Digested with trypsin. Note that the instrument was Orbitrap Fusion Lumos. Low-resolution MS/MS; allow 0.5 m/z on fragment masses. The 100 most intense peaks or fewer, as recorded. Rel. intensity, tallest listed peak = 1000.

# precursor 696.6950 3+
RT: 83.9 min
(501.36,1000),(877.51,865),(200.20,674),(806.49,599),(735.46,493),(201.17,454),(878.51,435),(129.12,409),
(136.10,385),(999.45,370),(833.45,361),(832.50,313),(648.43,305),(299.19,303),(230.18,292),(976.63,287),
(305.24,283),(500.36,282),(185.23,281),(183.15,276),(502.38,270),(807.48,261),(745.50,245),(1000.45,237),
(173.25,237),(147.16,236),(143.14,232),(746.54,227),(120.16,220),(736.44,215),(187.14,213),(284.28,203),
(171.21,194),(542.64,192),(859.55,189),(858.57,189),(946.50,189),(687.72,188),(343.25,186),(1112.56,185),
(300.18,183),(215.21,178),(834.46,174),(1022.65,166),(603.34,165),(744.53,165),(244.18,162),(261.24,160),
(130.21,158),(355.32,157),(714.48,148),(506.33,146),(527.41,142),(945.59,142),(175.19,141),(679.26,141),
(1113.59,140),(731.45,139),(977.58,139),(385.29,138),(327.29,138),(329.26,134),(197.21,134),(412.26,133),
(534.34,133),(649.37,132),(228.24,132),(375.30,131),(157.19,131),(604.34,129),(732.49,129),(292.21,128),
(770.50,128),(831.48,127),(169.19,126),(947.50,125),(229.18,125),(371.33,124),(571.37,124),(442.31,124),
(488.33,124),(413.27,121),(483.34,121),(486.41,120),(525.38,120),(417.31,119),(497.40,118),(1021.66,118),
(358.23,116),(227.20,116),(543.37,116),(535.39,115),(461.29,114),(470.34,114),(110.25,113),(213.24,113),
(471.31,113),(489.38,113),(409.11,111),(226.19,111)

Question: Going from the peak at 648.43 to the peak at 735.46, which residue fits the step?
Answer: Taking the difference yields 87.03, in agreement with serine (S), residue mass 87.03.

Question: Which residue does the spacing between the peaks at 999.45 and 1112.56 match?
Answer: The difference is 113.11, which corresponds to leucine or isoleucine (L/I), residue mass 113.08.

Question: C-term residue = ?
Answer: K, lysine.

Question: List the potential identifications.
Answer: YKDYTVNDLVAASFPVSAK
Posterior probability: 99%

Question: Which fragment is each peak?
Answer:
  147.16 y1 +K
  305.24 y3 +SA
  501.36 y5 +PV
  648.43 y6 +F
  735.46 y7 +S
  806.49 y8 +A
  877.51 y9 +A
  976.63 y10 +V
  292.21 b2 +YK
  770.50 b6
  999.45 b8 +ND
  500.36 b8^2
  1112.56 b9 +L
  129.12 y1-H2O
  200.20 y2-H2O
  483.34 y5-H2O
  832.50 y16-H2O^2
  120.16 F immonium
  136.10 Y immonium
  502.38 y5 13C
  649.37 y6 13C
  736.44 y7 13C
  807.48 y8 13C
  878.51 y9 13C
  977.58 y10 13C
  1000.45 b8 13C
  1113.59 b9 13C

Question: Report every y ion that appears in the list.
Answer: y1, y3, y5, y6, y7, y8, y9 and y10.

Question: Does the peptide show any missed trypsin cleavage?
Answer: Missed sites: 1, after K2.

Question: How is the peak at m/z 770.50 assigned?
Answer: m/z 770.50 is b6: the first 6 residues (YKDYTV), charge 1+.

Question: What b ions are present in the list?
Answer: b2, b6, b8 and b9.